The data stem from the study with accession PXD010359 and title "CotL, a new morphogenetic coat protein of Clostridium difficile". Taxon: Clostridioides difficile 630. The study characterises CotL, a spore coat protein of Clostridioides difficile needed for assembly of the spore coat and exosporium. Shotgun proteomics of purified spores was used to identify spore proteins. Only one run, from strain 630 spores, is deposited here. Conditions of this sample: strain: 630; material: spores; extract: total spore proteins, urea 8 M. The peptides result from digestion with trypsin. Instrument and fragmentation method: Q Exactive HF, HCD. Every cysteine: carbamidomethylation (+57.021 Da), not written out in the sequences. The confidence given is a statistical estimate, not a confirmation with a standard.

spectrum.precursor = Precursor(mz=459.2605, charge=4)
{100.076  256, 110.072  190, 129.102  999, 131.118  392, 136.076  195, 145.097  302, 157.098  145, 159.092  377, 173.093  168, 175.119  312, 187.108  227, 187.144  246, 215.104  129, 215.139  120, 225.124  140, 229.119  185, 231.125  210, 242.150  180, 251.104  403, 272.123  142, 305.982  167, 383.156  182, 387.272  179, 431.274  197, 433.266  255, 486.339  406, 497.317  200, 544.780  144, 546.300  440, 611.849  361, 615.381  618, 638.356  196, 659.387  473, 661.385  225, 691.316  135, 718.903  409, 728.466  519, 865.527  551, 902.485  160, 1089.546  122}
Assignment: LQGVDVNDKHIEVIVR, probability 99%
Elemental formula: C80H136N24O25
Monoisotopic mass: 1833.0108 Da
Precursor error: +1.1 ppm
Share of listed intensity explained: 59%
Bond coverage: 11 of 15
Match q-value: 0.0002
Source protein: DNA-directed RNA polymerase subunit beta' (rpoC, Q18CF3)
Protein positions: 1028-1043
Identified fragments: {"GV-CO internal": 129.102, "y5": 615.381, "y7": 865.527, "y6": 728.466, "y12(2+)": 718.903, "y4": 486.339, "y10(2+)": 611.849, "y1": 175.119, "y7(2+)": 433.266, "VD-CO internal": 187.108, "y11(2+)": 661.385, "y8(2+)": 497.317, "immonium H": 110.072, "EV internal": 229.119, "b2": 242.150, "y3": 387.272, "GV internal": 157.098, "b10-H2O(2+)": 544.780, "GVD internal": 272.123, "b2-NH3": 225.124, "VD internal": 215.104, "b10-NH3": 1089.546}